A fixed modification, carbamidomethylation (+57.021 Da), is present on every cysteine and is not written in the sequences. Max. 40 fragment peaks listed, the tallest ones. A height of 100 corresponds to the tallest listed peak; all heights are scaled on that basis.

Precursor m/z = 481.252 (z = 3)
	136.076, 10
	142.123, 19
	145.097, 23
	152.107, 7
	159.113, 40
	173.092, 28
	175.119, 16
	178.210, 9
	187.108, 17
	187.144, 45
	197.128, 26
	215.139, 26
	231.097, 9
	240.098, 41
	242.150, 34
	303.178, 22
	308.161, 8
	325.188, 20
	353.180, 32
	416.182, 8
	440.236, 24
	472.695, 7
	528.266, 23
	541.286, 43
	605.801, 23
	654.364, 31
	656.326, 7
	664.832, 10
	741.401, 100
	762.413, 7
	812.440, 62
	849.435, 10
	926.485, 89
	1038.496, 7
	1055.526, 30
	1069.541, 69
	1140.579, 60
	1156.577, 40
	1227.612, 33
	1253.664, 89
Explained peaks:
- 175.119: y1
- 303.178: y2
- 440.236: y3
- 541.286: y4
- 654.364: y5
- 741.401: y6
- 812.440: y7
- 926.485: y8
- 1055.526: y9
- 528.266: y9 2+
- 1156.577: y10
- 1227.612: y11
- 664.832: y12 2+
- 215.139: b2
- 1038.496: y9-NH3
- 605.801: y11-NH3 2+
- 656.326: y12-NH3 2+
- 197.128: b2-H2O
- 187.144: a2
- 145.097: internal TA-CO
- 173.092: internal TA
- 231.097: internal TE
ID: LTATENASLTHQR (0.99)
PTMs: none; Monoisotopic mass: 1440.7321 Da; Intensity explained: 60%; Precursor neutral mass: 1440.734 Da

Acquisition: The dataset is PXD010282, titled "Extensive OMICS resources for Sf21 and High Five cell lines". The study's record names Spodoptera frugiperda and Trichoplusia ni. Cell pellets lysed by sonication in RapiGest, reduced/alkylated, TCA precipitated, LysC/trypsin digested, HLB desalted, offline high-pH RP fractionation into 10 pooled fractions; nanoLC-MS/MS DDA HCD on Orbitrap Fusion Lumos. Conditions of this sample: strain: High Five; material: cells; extract: tryptic peptides, high pH reversed-phase prefractionated; method: MaxQuant Andromeda peak list, HCD FTMS. The sample was digested using trypsin. Charge deconvolution was applied to those fragments whose charge was readable.